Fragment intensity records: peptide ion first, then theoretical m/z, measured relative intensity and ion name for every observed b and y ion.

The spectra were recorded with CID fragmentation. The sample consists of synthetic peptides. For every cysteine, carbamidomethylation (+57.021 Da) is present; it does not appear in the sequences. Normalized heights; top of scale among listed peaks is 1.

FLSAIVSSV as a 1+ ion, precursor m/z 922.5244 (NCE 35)
348.192: 0.03 "b3", 391.219: 0.09 "y4"
419.229: 0.11 "b4", 504.303: 0.15 "y5"
532.313: 0.34 "b5", 575.340: 0.09 "y6"
631.381: 0.85 "b6", 662.372: 0.08 "y7"
718.413: 0.27 "b7", 775.456: 0.03 "y8"
805.445: 1.00 "b8"

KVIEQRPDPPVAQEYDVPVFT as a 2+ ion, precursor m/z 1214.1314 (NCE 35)
463.255: 0.05 "y4", 562.324: 0.03 "y5"
754.457: 0.04 "b6", 875.960: 0.01 "b15^2"
933.473: 0.07 "b16^2", 966.537: 1.00 "b8"
969.456: 0.04 "y8", 983.007: 0.42 "b17^2"
1031.534: 0.03 "b18^2", 1063.589: 0.01 "b9"
1081.068: 0.18 "b19^2", 1150.084: 0.01 "y20^2"
1154.602: 0.30 "b20^2", 1259.711: 0.04 "b11"
1330.748: 0.02 "b12", 1458.806: 0.02 "b13"
1461.726: 0.57 "y13", 1587.849: 0.03 "b14"
1673.806: 0.02 "y15", 1750.912: 0.02 "b15"
1865.939: 0.08 "b16", 1965.008: 0.14 "b17"

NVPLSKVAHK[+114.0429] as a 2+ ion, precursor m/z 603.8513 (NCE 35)
214.119: 0.02 "b2", 261.156: 0.03 "y1"
398.215: 0.02 "y2", 469.252: 0.02 "y3"
497.296: 1.00 "y8^2", 546.830: 0.03 "y9^2"
568.320: 0.02 "y4", 696.415: 0.01 "y5"
783.447: 0.03 "y6", 809.488: 0.01 "b8"
946.547: 0.02 "b9", 993.584: 0.18 "y8"

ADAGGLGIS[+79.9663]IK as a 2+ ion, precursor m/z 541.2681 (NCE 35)
187.071: 0.16 "b2", 258.108: 0.14 "b3"
260.197: 0.08 "y2", 299.154: 0.06 "y5^2"
315.130: 0.05 "b4", 355.696: 0.03 "y6^2"
372.151: 0.03 "b5", 384.207: 0.09 "y7^2"
412.717: 0.04 "y8^2", 427.195: 0.76 "y3"
448.236: 0.54 "y9^2", 485.235: 0.70 "b6"
505.750: 0.15 "y10^2", 597.301: 1.00 "y5"
655.341: 0.30 "b8", 710.385: 0.21 "y6"
767.406: 0.26 "y7", 822.339: 0.07 "b9"
824.428: 0.38 "y8", 895.465: 0.28 "y9"
935.423: 0.12 "b10"

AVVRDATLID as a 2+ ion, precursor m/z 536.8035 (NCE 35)
247.129: 0.08 "y2", 360.213: 0.02 "y3"
413.743: 0.17 "b8^2", 426.282: 0.02 "b4"
461.261: 0.15 "y4", 470.285: 1.00 "b9^2"
612.346: 0.04 "b6", 713.394: 0.05 "b7"
826.478: 0.57 "b8", 902.494: 0.02 "y8"
939.562: 0.02 "b9"

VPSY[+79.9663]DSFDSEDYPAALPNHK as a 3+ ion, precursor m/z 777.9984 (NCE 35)
284.160: 0.04 "b3", 304.679: 0.02 "y5^2"
398.215: 0.02 "y3", 424.243: 0.34 "y8^2"
495.267: 0.34 "y4", 505.775: 0.14 "y9^2"
527.190: 0.04 "b4", 563.288: 0.06 "y10^2"
608.352: 0.16 "y5", 627.809: 0.10 "y11^2"
642.217: 0.12 "b5", 671.325: 0.14 "y12^2"
679.389: 0.24 "y6", 729.249: 0.24 "b6"
750.426: 0.30 "y7", 802.373: 0.03 "y14^2"
845.889: 0.09 "y15^2", 847.478: 1.00 "y8"
876.318: 0.07 "b7", 903.402: 0.08 "y16^2"
991.344: 0.19 "b8", 1010.542: 0.11 "y9"
1024.917: 0.05 "y17^2", 1068.433: 0.18 "y18^2"
1078.376: 0.04 "b9", 1093.441: 0.06 "b19^2"
1116.960: 0.07 "y19^2", 1125.569: 0.08 "y10"
1207.419: 0.03 "b10", 1322.446: 0.47 "b11"
1341.643: 0.02 "y12", 1485.509: 0.26 "b12"
1724.636: 0.02 "b15"

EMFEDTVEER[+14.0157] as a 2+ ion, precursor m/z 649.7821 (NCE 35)
189.135: 0.04 "y1", 261.090: 0.11 "b2"
318.177: 0.31 "y2", 408.159: 0.04 "b3"
446.206: 0.02 "y7^2", 447.220: 1.00 "y3"
519.741: 0.68 "y8^2", 537.201: 0.07 "b4"
546.288: 0.50 "y4", 585.261: 0.04 "y9^2"
753.276: 0.04 "b6", 762.363: 0.93 "y6"
852.344: 0.06 "b7", 891.405: 0.51 "y7"
981.387: 0.05 "b8", 1038.474: 0.58 "y8"
1110.430: 0.06 "b9"

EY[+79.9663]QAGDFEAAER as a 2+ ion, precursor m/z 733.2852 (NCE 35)
304.162: 0.19 "y2", 361.677: 0.02 "y6^2"
373.080: 0.15 "b2", 375.199: 0.38 "y3"
419.190: 0.01 "y7^2", 446.236: 0.62 "y4"
447.701: 0.07 "y8^2", 483.220: 1.00 "y9^2"
501.138: 0.10 "b3", 547.249: 0.12 "y10^2"
572.175: 0.13 "b4", 575.278: 0.47 "y5"
629.197: 0.06 "b5", 668.764: 0.03 "y11^2"
722.347: 0.66 "y6", 744.224: 0.03 "b6"
837.374: 0.32 "y7", 891.292: 0.11 "b7"
894.395: 1.00 "y8", 965.432: 0.55 "y9"
1020.335: 0.09 "b8", 1091.372: 0.08 "b9"
1093.491: 0.19 "y10", 1162.409: 0.05 "b10"
1291.451: 0.06 "b11", 1336.521: 0.02 "y11"

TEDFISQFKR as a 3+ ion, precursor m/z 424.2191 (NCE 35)
231.098: 0.17 "b2", 333.190: 0.05 "y5^2"
346.124: 0.03 "b3", 389.732: 0.08 "y6^2"
463.266: 0.12 "y7^2", 520.780: 1.00 "y8^2"
585.301: 0.16 "y9^2", 665.373: 0.02 "y5"

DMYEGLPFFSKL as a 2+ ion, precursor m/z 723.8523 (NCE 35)
247.075: 0.04 "b2", 260.197: 0.04 "y2"
347.229: 0.11 "y3", 410.138: 0.07 "b3"
494.297: 0.15 "y4", 539.181: 0.10 "b4"
596.202: 0.06 "b5", 600.819: 0.32 "y10^2"
641.366: 0.04 "y5", 658.305: 0.09 "b11^2"
666.339: 0.07 "y11^2", 709.286: 0.72 "b6"
738.419: 1.00 "y6", 806.339: 0.02 "b7"
851.503: 0.07 "y7", 908.524: 0.36 "y8"
953.407: 0.11 "b8", 1037.567: 0.20 "y9"
1100.476: 0.19 "b9", 1187.508: 0.11 "b10"
1200.630: 0.12 "y10", 1315.603: 0.02 "b11"

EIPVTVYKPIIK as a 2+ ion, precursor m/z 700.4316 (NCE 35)
470.334: 0.03 "y4", 481.308: 0.06 "y8^2"
570.837: 0.03 "b10^2", 579.368: 1.00 "y10^2"
598.429: 0.02 "y5", 635.910: 0.02 "y11^2"
761.492: 0.09 "y6", 860.560: 0.04 "y7"
961.608: 0.08 "y8", 1157.729: 0.05 "y10"
1253.750: 0.01 "b11"

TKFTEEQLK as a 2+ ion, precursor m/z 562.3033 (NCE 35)
230.150: 0.30 "b2", 260.197: 0.02 "y2"
304.158: 0.03 "b5^2", 377.218: 0.19 "b3"
388.255: 0.03 "y3", 478.266: 0.04 "b4"
511.779: 0.16 "y8^2", 517.298: 0.17 "y4"
607.309: 0.09 "b5", 646.341: 0.11 "y5"
736.351: 0.03 "b6", 747.388: 0.55 "y6"
864.410: 0.03 "b7", 894.457: 1.00 "y7"
977.494: 0.09 "b8"

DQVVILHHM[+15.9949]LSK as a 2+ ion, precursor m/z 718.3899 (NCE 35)
234.145: 0.06 "y2", 244.093: 0.56 "b2"
343.161: 0.69 "b3", 347.229: 0.12 "y3"
441.237: 0.06 "y7^2", 442.230: 0.62 "b4"
471.761: 0.06 "b8^2", 494.264: 0.25 "y4"
497.779: 0.06 "y8^2", 545.279: 0.19 "b9^2"
547.313: 0.44 "y9^2", 555.314: 0.38 "b5"
596.847: 0.25 "y10^2", 601.821: 0.38 "b10^2"
631.323: 0.69 "y5", 645.337: 0.50 "b11^2"
660.876: 0.44 "y11^2", 668.398: 0.62 "b6"
768.382: 0.94 "y6", 805.457: 0.44 "b7"
881.466: 0.94 "y7", 942.516: 0.25 "b8"
994.550: 1.00 "y8", 1089.551: 0.12 "b9"
1093.619: 0.56 "y9", 1192.687: 0.12 "y10"
1202.635: 0.25 "b10", 1289.667: 0.06 "b11"

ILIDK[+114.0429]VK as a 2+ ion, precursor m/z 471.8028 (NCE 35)
147.113: 0.01 "y1", 227.175: 0.34 "b2"
246.181: 0.02 "y2", 340.259: 0.04 "b3"
358.719: 0.06 "y5^2", 415.261: 0.05 "y6^2"
455.286: 0.04 "b4", 488.319: 0.06 "y3"
603.346: 0.21 "y4", 697.424: 0.02 "b5"
716.430: 1.00 "y5", 796.493: 0.05 "b6"
829.514: 0.06 "y6"